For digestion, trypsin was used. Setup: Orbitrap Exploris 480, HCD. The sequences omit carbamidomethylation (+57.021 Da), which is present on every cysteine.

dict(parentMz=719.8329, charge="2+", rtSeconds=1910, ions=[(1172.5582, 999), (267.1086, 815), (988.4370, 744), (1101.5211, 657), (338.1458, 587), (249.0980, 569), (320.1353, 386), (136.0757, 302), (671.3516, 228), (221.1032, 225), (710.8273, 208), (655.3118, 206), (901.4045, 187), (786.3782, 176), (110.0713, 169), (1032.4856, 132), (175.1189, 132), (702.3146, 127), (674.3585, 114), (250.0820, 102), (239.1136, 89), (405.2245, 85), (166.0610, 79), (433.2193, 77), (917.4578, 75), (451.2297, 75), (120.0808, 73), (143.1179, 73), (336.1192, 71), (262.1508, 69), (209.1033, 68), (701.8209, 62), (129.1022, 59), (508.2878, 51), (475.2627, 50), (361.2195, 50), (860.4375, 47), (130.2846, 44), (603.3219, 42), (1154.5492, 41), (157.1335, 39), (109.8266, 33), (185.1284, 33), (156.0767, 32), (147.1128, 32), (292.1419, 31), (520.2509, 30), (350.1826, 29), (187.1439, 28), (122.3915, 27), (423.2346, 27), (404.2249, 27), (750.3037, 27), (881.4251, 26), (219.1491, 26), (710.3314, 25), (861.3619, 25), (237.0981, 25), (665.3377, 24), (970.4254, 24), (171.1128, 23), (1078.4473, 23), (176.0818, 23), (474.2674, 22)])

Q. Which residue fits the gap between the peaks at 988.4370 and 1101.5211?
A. Spacing 113.0841 -> leucine or isoleucine (L/I), residue mass 113.0841.

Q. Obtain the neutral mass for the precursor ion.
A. 1437.651 Da. Working: subtract the proton mass 1.00728 from the m/z, then multiply by 2.

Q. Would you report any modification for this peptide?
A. No, none to report.

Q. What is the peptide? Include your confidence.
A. {"EHALSDDYFVSR": "99%"}

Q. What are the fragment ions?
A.
- y1, 175.12
- y2, 262.15
- y3, 361.22
- y4, 508.29
- y5, 671.35
- y6, 786.38
- y7, 901.40
- y8, 988.44
- y9, 1101.52
- y10, 1172.56
- y11++, 655.31
- b2, 267.11
- b3, 338.15
- b4, 451.23
- b9, 1078.45
- y8-H2O, 970.43
- y10-H2O, 1154.55
- b2-H2O, 249.10
- b3-H2O, 320.14
- b4-H2O, 433.22
- b5-H2O, 520.25
- b7-H2O, 750.30
- a2, 239.11
- a4, 423.23
- precursor-H2O++, 710.83
- int(AL-CO), 157.13
- int(AL), 185.13
- int(HA), 209.10
- H immonium, 110.07
- F immonium, 120.08
- Y immonium, 136.08

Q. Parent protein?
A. Citrate synthase (C0Q91_22285, A0A2A2UCH6, Streptomyces albidoflavus), residues 346 to 357.